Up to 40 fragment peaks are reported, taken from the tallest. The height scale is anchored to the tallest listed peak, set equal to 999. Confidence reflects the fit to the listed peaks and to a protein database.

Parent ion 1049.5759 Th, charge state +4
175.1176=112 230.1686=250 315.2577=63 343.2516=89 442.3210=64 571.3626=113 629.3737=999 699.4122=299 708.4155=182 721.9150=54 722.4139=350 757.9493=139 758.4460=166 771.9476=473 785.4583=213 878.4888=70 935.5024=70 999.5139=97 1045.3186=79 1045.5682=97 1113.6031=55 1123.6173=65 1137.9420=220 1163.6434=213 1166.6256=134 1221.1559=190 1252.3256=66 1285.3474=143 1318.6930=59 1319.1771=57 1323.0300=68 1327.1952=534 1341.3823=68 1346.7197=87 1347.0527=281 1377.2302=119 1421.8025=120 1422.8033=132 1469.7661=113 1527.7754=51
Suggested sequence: (tmt)-LVEVDK(tmt)DWVPDDTNASLYVRPVIIGNEPSLGVAR
How sure: 0.90
Chemical formula: C183[13C]8H306N46[15N]2O57; Intensity explained: 70%; Bonds covered: 13 of 33; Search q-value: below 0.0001; Protein's organism: Felis catus; Observed mass: 4194.274 Da; Residues whose order the peaks leave open: V4-D5, K6-D7, P10-D11, T13-R20, P21-I24, G25-E27, P28-A33
Assigned peaks: 175.1176 = y1+ | 699.4122 = y7+ | 999.5139 = y10+ | 1421.8025 = y14+ | 1163.6434 = y22++ | 1221.1559 = y23++ | 1327.1952 = y25++ | 1469.7661 = y27++ | 343.2516 = b1+ | 442.3210 = b2+ | 571.3626 = b3+ | 785.4583 = b5+ | 629.3737 = b7++ | 722.4139 = b8++ | 771.9476 = b9++ | 935.5024 = b12++ | 1318.6930 = y25-NH3++ | 315.2577 = a1+ | 1045.3186 = p-NH3++++ | 230.1686 = whole tag | 1045.5682 = p-NH3++++ isotope | 1422.8033 = y14+ isotope

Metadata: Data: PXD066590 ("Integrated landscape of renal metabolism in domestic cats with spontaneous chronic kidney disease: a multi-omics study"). Source organism: Felis catus. Recorded for this sample: material: kidney cortex. Proteins were digested with trypsin. The instrument used was Orbitrap Fusion Lumos.